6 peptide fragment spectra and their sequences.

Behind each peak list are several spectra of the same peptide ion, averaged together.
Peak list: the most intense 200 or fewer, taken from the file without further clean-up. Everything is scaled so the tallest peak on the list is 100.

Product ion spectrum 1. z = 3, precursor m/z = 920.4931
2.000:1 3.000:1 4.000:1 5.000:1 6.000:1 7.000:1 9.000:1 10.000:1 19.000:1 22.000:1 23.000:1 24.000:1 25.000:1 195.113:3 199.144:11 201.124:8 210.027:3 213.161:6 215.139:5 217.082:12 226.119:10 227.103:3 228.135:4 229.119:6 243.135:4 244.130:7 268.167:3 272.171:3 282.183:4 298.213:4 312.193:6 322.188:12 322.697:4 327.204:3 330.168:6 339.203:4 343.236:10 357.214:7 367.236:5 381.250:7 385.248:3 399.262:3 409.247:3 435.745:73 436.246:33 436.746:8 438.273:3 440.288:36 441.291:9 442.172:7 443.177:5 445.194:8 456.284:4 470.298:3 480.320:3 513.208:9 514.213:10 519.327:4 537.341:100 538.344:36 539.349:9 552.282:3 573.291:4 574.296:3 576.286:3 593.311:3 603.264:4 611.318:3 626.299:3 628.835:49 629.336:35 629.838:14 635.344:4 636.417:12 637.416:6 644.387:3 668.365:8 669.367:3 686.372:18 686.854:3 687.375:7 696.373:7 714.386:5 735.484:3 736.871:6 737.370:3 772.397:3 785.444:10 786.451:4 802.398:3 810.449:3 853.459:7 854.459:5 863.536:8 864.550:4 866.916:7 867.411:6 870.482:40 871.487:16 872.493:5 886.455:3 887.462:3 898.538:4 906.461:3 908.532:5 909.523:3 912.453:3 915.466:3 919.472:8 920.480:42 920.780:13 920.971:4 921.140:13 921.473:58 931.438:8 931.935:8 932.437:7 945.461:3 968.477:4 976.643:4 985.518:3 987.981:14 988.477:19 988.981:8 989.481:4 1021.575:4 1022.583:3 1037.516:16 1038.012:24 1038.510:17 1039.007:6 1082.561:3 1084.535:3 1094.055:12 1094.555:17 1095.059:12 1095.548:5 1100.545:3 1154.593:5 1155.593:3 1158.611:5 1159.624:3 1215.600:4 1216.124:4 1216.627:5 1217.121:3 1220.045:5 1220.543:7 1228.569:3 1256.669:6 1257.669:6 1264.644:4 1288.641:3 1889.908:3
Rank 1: VVVSLGPQGALGVDSEN[+0.9840]C[+57.0215]IQVVPPPVK (probable, 90%)
Modifications: deamidation on N17 and carbamidomethylation on C18 | Source protein: ATP-dependent 6-phosphofructokinase isozyme 2 (pfkB, P06999) | Residues: 221-247 | Residues the ladder does not order: L5-A10, L11-C18, P25-K27
Assignments: 537.341 is y5, 440.288 is y4, 538.344 is y5 isotope, 1094.555 is y21-NH3++, 1095.059 is y21-NH3++ isotope, 636.417 is y6, 1094.055 is y21-H2O++, 199.144 is b2, 343.236 is y3, 441.291 is y4 isotope, 539.349 is y5 2nd isotope, 863.536 is y8, 357.214 is int VSLG, 637.416 is y6 isotope, 854.459 is y25+++, 1095.548 is y21-NH3++ 2nd isotope, 367.236 is b4-H2O, 908.532 is b10, 298.213 is b3, 976.643 is y9, 864.550 is y8 isotope, 735.484 is y7, 385.248 is b4, 268.167 is int LGP, 480.320 is b5-H2O, 909.523 is b10 isotope, 399.262 is int VVSL, 887.462 is y26+++, 327.204 is int QVV

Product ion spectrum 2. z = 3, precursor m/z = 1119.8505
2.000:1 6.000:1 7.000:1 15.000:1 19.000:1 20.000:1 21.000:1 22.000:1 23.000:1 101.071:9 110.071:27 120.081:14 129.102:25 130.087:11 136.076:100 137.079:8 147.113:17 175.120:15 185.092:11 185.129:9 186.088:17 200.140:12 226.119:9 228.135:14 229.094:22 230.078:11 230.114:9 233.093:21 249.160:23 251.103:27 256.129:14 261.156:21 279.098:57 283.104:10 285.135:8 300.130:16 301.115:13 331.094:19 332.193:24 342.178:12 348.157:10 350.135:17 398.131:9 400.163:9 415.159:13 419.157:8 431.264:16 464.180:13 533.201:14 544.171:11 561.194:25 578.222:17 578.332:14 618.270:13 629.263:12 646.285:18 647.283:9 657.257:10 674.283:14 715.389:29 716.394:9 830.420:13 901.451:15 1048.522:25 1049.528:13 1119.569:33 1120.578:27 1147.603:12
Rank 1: YDANNIYLATTYSETQNM[+15.9949]TVFADHFVANK (secure, 99%)
Modifications: oxidation on M18 | Source protein: Putative outer membrane porin protein NmpC (nmpC, P21420) | Residues: 247-275 | Residues the ladder does not order: Y1-D2, I6-V20
Assignments: 136.076 is Imm-Y, 279.098 is b2, 715.389 is y6, 251.103 is a2, 110.071 is Imm-H, 129.102 is y1-H2O, 1048.522 is y9, 561.194 is b5-NH3, 332.193 is y3, 229.094 is int NN, 261.156 is y2, 147.113 is y1, 578.222 is b5, 186.088 is int AN, 350.135 is b3, 431.264 is y4, 300.130 is int ANN, 901.451 is y8, 578.332 is y5, 120.081 is Imm-F, 674.283 is b6-NH3, 228.135 is int NI, 415.159 is int DANN, 830.420 is y7, 301.115 is int DAN, 464.180 is b4, 1049.528 is y9 isotope, 342.178 is int NNI, 200.140 is int NI-CO, 130.087 is y1-NH3, 348.157 is int M[+15.9949]TV, 230.114 is int TQ, 716.394 is y6 isotope, 185.129 is int LA, 101.071 is Imm-Q, 400.163 is int DHF, 137.079 is Imm-Y isotope, 285.135 is int HF

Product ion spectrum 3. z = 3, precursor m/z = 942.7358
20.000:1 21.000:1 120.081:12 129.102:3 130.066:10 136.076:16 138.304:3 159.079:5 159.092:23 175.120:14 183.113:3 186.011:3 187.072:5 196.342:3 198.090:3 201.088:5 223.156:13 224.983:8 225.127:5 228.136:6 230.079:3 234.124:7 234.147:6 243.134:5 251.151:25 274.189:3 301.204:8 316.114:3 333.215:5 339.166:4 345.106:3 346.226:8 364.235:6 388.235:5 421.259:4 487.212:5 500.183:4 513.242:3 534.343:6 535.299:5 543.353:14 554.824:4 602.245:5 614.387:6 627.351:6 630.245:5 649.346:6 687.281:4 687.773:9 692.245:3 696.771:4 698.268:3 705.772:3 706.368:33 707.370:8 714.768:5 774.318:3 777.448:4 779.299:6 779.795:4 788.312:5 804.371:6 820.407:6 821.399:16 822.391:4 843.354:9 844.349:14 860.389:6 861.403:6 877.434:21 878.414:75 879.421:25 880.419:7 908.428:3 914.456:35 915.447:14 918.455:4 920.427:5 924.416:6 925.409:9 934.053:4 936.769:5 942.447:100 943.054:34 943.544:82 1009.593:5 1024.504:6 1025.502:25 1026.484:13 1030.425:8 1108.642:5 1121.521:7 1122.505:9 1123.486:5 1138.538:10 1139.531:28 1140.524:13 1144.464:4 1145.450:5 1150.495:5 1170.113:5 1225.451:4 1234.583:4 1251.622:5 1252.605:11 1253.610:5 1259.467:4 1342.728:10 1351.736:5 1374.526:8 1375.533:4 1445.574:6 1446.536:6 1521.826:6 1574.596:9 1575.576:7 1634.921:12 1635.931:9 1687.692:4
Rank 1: YWHN[+0.9840]GGQWNDDAELNFGN[+0.9840]GNFNVR (secure, 98%)
Modifications: deamidation on N4 and deamidation on N18 | Residues the ladder does not order: Y1-H3, G5-Q7
Assignments: 878.414 is y8, 706.368 is y6, 1139.531 is y10, 1025.502 is y9, 879.421 is y8 isotope, 159.092 is Imm-W, 821.399 is y7, 136.076 is Imm-Y, 175.120 is y1, 844.349 is b7, 1140.524 is y10 isotope, 120.081 is Imm-F, 1252.605 is y11, 687.773 is b11++, 1574.596 is b13, 1122.505 is y10-NH3, 707.370 is y6 isotope, 1374.526 is b11, 1030.425 is b8, 1575.576 is b13 isotope, 880.419 is y8 2nd isotope, 1445.574 is b12, 861.403 is y8-NH3, 228.136 is int LN, 779.299 is b13-NH3++, 649.346 is y5, 804.371 is y7-NH3, 487.212 is b3, 159.079 is int DA-CO, 243.134 is int EL, 1145.450 is b9 isotope, 1253.610 is y11 isotope, 714.768 is b12-NH3++, 535.299 is y4, 187.072 is int DA, 201.088 is int AE, 388.235 is y3, 602.245 is b4, 225.127 is int EL-H2O, 630.245 is b10++, 1687.692 is b14, 1375.533 is b11 isotope, 822.391 is y7 isotope, 1259.467 is b10, 1144.464 is b9, 779.795 is b13-NH3++ isotope, 513.242 is y9++, 274.189 is y2, 698.268 is b6-H2O, 345.106 is int NDD, 230.079 is int ND, 316.114 is int DAE

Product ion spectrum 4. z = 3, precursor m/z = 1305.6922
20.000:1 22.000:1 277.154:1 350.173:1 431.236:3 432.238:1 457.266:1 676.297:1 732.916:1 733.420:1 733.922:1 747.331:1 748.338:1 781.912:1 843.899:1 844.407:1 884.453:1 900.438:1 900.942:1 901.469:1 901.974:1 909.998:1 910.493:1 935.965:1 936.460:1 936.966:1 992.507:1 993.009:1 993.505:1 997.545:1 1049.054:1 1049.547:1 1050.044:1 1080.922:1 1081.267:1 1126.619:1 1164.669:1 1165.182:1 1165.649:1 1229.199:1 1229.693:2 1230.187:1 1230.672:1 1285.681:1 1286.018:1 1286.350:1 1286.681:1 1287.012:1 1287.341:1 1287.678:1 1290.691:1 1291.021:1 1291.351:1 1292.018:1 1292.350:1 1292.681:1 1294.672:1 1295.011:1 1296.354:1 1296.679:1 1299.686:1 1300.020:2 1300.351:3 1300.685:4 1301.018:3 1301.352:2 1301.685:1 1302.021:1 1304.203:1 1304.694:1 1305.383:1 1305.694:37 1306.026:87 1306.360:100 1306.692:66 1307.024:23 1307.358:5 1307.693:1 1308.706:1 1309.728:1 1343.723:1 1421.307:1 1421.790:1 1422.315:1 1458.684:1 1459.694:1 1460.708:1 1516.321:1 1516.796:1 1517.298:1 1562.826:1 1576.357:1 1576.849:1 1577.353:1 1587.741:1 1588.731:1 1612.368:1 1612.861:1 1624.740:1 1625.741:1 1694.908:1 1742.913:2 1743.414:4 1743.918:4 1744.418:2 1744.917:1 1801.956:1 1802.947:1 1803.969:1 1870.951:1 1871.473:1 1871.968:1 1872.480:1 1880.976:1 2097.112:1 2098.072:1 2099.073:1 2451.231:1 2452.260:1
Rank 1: YIMMHAPTERLDEVIALLPGAERPTILPLAGDQQR (probable, 90%)
Modifications: none | Source protein: ATP phosphoribosyltransferase (hisG, P60757) | Residues: 228-262 | Residues the ladder does not order: Y1-I2, M3-H5, P7-E9, R10-D12, P19-E22, R23-I26, P28-D32, Q33-R35
Assignments: 1306.360 is precursor+++ 2nd isotope, 1306.026 is precursor+++ isotope, 1306.692 is precursor+++ 3rd isotope, 1305.694 is precursor+++, 1743.414 is b32++ isotope, 1743.918 is b32++ 2nd isotope, 1300.685 is precursor-NH3+++ 2nd isotope, 1300.351 is precursor-NH3+++ isotope, 431.236 is y3, 1301.018 is precursor-NH3+++ 3rd isotope, 1744.418 is b32++ 3rd isotope, 1300.020 is precursor-NH3+++, 1742.913 is b32++, 1229.693 is y23++ isotope, 1229.199 is y23++, 1458.684 is b12, 1230.187 is y23++ 2nd isotope, 1459.694 is b12 isotope, 1801.956 is y17-NH3, 732.916 is y13++, 1802.947 is y17-NH3 isotope, 936.460 is b16++ isotope, 935.965 is b16++, 1576.849 is y29-NH3++ isotope, 733.420 is y13++ isotope, 992.507 is b17++, 993.009 is b17++ isotope, 747.331 is b6, 1299.686 is precursor-H2O+++, 432.238 is y3 isotope, 1871.968 is b16 isotope, 1230.672 is y23++ 3rd isotope, 1460.708 is b12 2nd isotope, 1049.547 is b18++ isotope, 1577.353 is y29-NH3++ 2nd isotope, 1165.182 is y22++ isotope, 1421.790 is y26++ isotope, 909.998 is y17++, 2097.112 is b18, 1576.357 is y29-NH3++, 1164.669 is y22++, 993.505 is b17++ 2nd isotope, 1290.691 is y12-H2O, 1049.054 is b18++, 901.469 is y17-NH3++, 936.966 is b16++ 2nd isotope, 884.453 is y8, 910.493 is y17++ isotope, 2452.260 is b22 isotope, 1803.969 is y17-NH3 2nd isotope, 1612.368 is b29-H2O++, 1870.951 is b16, 900.438 is b15++, 901.974 is y17-NH3++ isotope, 1422.315 is y26++ 2nd isotope, 1587.741 is b13, 1612.861 is b29-H2O++ isotope, 1050.044 is b18++ 2nd isotope, 676.297 is b5, 2451.231 is b22, 1421.307 is y26++, 733.922 is y13++ 2nd isotope, 1588.731 is b13 isotope, 844.407 is b14++ isotope, 1343.723 is b24-H2O++, 1516.321 is b27++, 843.899 is b14++, 748.338 is b6 isotope, 900.942 is b15++ isotope, 997.545 is y9, 277.154 is b2

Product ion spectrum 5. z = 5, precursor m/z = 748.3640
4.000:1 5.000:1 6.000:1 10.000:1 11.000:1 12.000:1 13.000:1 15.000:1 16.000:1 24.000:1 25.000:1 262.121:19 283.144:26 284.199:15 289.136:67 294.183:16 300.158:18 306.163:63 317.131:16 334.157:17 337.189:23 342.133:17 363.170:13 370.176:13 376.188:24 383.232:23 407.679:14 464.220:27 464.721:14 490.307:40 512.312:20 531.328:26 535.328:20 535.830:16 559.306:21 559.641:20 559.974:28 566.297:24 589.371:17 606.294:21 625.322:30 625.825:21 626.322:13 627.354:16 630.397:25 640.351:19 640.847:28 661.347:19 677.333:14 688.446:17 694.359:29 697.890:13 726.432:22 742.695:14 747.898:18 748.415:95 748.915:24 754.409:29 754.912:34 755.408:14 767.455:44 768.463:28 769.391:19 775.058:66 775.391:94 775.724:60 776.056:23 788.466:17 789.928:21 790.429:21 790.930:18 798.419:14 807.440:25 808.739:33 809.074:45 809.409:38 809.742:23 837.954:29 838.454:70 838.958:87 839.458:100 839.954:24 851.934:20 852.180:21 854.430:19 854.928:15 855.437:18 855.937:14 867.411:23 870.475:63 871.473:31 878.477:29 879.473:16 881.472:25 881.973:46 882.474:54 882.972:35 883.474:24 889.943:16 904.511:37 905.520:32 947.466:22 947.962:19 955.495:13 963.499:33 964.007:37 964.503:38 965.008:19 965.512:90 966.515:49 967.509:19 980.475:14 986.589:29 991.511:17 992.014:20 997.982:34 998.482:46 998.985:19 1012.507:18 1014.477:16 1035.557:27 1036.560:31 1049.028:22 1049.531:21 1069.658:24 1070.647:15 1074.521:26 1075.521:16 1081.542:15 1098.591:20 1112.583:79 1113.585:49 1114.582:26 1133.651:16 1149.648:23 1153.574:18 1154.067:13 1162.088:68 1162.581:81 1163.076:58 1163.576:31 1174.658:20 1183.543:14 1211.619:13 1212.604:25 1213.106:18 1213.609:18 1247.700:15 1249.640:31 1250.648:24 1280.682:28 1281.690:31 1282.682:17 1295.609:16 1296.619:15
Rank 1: WFN[+0.9840]ESKGFGFITPEDGSKDVFVHFSAIQTNGFK (probable, 90%)
Modifications: deamidation on N3 | Source protein: Cold shock-like protein CspE (cspE, P0A972) | Residues: 10-42 | Residues the ladder does not order: W1-F2, N3-I11, G16-V22, T29-G31, F32-K33
Assignments: 775.391 is y21+++ isotope, 965.512 is y9, 1162.581 is y21++ isotope, 1112.583 is y10, 1162.088 is y21++, 775.058 is y21+++, 306.163 is a2, 775.724 is y21+++ 2nd isotope, 1163.076 is y21++ 2nd isotope, 966.515 is y9 isotope, 1113.585 is y10 isotope, 809.074 is y22+++ isotope, 809.409 is y22+++ 2nd isotope, 808.739 is y22+++, 1249.640 is y11, 1163.576 is y21++ 3rd isotope, 625.322 is y11++, 878.477 is y8, 694.359 is y6, 1114.582 is y10 2nd isotope, 807.440 is y7, 1212.604 is y22++, 1250.648 is y11 isotope, 566.297 is y5, 776.056 is y21+++ 3rd isotope, 809.742 is y22+++ 3rd isotope, 1049.028 is y19++, 1049.531 is y19++ isotope, 625.825 is y11++ isotope, 992.014 is y18++ isotope, 967.509 is y9 2nd isotope, 262.121 is int GFG, 661.347 is y18+++, 1153.574 is y21-NH3++, 1213.106 is y22++ isotope, 1213.609 is y22++ 2nd isotope, 334.157 is b2, 991.511 is y18++, 342.133 is int PED, 294.183 is y2, 879.473 is y8 isotope, 677.333 is y6-NH3, 742.695 is y20+++, 1154.067 is y21-NH3++ isotope, 626.322 is y11++ 2nd isotope

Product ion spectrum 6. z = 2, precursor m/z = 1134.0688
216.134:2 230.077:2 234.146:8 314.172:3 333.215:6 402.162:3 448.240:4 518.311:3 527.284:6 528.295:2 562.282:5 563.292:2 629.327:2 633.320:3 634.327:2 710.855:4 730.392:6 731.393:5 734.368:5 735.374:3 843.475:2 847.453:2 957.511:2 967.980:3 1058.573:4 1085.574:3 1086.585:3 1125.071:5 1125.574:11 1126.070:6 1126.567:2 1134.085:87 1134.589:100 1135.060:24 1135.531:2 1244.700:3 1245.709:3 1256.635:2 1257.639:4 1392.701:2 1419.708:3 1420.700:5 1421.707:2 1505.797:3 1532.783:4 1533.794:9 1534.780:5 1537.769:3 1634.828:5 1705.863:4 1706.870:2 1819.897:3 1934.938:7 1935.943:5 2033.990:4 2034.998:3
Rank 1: VVYRPDINQGN[+0.9840]YLTANDVSK (probable, 95%)
Modifications: deamidation on N11 | Source protein: Outer membrane protein assembly factor BamE (bamE, P0A937) | Residues: 26-45 | Residues the ladder does not order: V1-R4, P5-D6, S19-K20
Assignments: 1134.589 is precursor++ isotope, 1134.085 is precursor++, 1125.574 is y10, 1533.794 is b13, 234.146 is y2, 1934.938 is b17, 333.215 is y3, 730.392 is b6, 734.368 is y7, 1420.700 is b12, 731.393 is b6 isotope, 1534.780 is b13 isotope, 1125.071 is precursor-H2O++, 562.282 is y5, 1634.828 is b14, 1935.943 is b17 isotope, 1705.863 is b15, 448.240 is y4, 710.855 is b12++, 1257.639 is b11, 2033.990 is b18, 518.311 is b4, 1086.585 is b9 isotope, 1537.769 is y14, 402.162 is int TAND, 735.374 is y7 isotope, 1819.897 is b16, 2034.998 is b18 isotope, 633.320 is y6, 1505.797 is a13, 1085.574 is b9, 967.980 is b17++, 1392.701 is a12, 1421.707 is b12 isotope, 563.292 is y5 isotope, 957.511 is b8, 1126.567 is y10 isotope, 634.327 is y6 isotope, 216.134 is y2-H2O, 847.453 is y8, 1706.870 is b15 isotope, 629.327 is b11++, 230.077 is int ND, 843.475 is b7

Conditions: The sample under study is from Escherichia coli. Peptides were fragmented with HCD.